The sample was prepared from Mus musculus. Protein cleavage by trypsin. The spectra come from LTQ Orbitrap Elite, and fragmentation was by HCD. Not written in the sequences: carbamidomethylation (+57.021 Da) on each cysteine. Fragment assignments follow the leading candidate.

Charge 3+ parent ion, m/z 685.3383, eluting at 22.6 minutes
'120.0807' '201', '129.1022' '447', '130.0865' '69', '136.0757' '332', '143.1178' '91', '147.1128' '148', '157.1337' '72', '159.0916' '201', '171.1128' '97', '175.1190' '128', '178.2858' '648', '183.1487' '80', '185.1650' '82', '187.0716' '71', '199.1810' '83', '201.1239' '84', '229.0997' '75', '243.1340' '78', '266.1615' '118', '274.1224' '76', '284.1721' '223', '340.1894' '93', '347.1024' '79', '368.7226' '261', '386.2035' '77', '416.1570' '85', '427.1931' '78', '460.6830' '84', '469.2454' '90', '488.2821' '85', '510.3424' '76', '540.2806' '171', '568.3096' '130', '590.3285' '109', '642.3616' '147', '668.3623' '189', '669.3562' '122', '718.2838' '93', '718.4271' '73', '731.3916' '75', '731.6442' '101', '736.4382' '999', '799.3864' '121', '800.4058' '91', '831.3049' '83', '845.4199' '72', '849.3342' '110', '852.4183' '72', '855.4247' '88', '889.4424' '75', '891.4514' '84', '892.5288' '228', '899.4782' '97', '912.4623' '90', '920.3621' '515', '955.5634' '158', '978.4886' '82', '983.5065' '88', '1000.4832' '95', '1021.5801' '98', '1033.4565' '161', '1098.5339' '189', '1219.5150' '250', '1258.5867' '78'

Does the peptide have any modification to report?
No, none.

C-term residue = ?
Residue: lysine (K).

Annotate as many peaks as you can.
y1 +K 147.1128
y2 +H 284.1721
y4 +LL 510.3424
y6 +PE 736.4382
y6^2 368.7226
y8 +GV 892.5288
y9 +E 1021.5801
b3 +DYH 416.1570
b6 +NTS 718.2838
b7 +M 849.3342
b8 +A 920.3621
b8^2 460.6830
b9 +L 1033.4565
b11 +EG 1219.5150
y1-H2O 129.1022
y1-NH3 130.0865
y2-H2O 266.1615
y6-H2O 718.4271
b7-H2O 831.3049
int EG 187.0716
int LE 243.1340
int PEL 340.1894
int PELLH 590.3285
imm(Y) 136.0757

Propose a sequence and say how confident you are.
DYHNTSMALEGVPELLHK - near certain, 99%

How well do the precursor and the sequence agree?
The m/z calculates to 685.3386, so the error is -0.4 ppm.

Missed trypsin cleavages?
Missed cleavages: none.